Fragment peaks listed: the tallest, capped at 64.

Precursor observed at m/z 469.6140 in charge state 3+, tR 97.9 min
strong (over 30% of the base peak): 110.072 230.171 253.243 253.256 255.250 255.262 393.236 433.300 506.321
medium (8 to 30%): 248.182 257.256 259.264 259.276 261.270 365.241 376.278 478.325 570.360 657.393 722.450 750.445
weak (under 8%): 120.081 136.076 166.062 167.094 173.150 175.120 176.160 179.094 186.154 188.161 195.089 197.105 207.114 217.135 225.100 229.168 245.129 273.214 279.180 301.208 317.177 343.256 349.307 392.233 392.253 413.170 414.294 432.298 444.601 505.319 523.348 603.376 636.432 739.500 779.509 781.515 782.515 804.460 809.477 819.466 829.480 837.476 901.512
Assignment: [TMT6plex]-YLPFSHGK[TMT6plex]
Assignment confidence: 99%
Not ruled out: -
Mods: a TMT 6/10/11-plex tag on the N-terminus and a TMT 6/10/11-plex tag on K8; Chemical formula: C62[13C]8H105N13[15N]2O15; Calculated mass: 1405.8124 Da; Bonds covered: 7 of 7
Annotation:
110.072,immonium H
120.081,immonium F
136.076,immonium Y
167.094,int HG-CO
195.089,int HG
197.105,int SH-CO
217.135,int PF-CO
225.100,int SH
230.171,cleaved tag
245.129,int PF
365.241,a1+
376.278,y1+
393.236,b1+
433.300,y2+
478.325,a2+
506.321,b2+
570.360,y3+
603.376,b3+
657.393,y4+
722.450,a4+
750.445,b4+
804.460,y5+
809.477,a5+
819.466,b5-H2O+
837.476,b5+
901.512,y6+

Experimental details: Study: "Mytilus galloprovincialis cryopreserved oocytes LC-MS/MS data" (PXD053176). Biological source: Mytilus galloprovincialis. Sample conditions: material: oocytes; multiplexed conditions: seawater control, DMSO 1.5 M, ethylene glycol 1.5 M, each cryoprotectant with flash freezing or monitored slow freezing; fraction: 8. Digestion: trypsin. Run on LTQ Orbitrap Elite.